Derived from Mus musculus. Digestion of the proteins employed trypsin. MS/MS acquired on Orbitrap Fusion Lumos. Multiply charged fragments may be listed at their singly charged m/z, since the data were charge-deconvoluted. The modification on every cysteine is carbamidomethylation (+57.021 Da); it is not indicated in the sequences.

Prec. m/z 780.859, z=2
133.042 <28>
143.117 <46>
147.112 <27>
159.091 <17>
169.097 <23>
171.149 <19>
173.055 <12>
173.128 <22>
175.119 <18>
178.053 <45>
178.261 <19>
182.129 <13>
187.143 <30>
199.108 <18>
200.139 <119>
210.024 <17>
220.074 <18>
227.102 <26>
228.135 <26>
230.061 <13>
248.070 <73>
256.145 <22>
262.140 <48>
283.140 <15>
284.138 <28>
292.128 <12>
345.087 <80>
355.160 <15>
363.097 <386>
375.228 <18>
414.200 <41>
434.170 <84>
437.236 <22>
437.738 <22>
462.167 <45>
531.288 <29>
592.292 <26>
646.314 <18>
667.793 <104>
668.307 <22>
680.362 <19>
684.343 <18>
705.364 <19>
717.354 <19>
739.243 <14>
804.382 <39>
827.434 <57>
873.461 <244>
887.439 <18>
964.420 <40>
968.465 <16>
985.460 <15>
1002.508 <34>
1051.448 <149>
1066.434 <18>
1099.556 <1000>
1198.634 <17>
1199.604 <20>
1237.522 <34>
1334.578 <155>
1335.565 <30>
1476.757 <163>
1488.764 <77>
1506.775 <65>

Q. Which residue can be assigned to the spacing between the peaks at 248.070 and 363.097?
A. Peak-to-peak difference 115.027; matches aspartate (D), residue mass 115.027.

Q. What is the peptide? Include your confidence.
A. {"CSDVPEPAICGISR": "99%"}

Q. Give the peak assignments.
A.
y1 175.119
y3 375.228
y5 592.292
y6 705.364
y8 873.461
y8²⁺ 437.236
y9 1002.508
y10 1099.556
y11 1198.634
b2 248.070
b3 363.097
b4 462.167
y9-NH3 985.460
b2-H2O 230.061
b3-H2O 345.087
a1 133.042
a2 220.074
a4 434.170
int PA 169.097
int PE-CO 199.108
int PE 227.102
int PEPAIC 668.307
y8²⁺ M+1 437.738

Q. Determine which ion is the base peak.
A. That's y10 at m/z 1099.556, in other words the last 10 residues (PEPAICGISR), charge 1+.